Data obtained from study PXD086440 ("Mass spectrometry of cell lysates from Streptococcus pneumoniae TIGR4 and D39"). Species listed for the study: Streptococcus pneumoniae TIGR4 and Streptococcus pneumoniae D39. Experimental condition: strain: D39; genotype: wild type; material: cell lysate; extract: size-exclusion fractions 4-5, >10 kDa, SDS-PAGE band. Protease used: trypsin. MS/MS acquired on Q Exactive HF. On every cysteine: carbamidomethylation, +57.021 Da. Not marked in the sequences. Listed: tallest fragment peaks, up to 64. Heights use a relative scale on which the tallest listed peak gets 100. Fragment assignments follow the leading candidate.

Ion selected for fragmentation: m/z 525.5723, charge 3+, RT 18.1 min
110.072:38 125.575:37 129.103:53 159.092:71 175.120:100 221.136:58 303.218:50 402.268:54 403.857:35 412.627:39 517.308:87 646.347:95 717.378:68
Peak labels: 110.072 -> imm H | 159.092 -> imm W | 175.120 -> y1 | 303.218 -> y2 | 517.308 -> y4 | 646.347 -> y5 | 717.378 -> y6
Assignment: WNHGDM(+15.99)TAEDVKR
ID confidence: highly likely, 90%
Other possibilities: n/a
Chemical formula: C65H99N21O23S
Calculated mass: 1573.6943 Da
Error: +0.5 ppm
Bond coverage: 5 of 12
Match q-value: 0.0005
Source protein: Dihydroxy-acid dehydratase (ilvD, Q04I44)
Neutral mass: 1573.695 Da
Order not fixed by the main ion series: W1-T7, D10-V11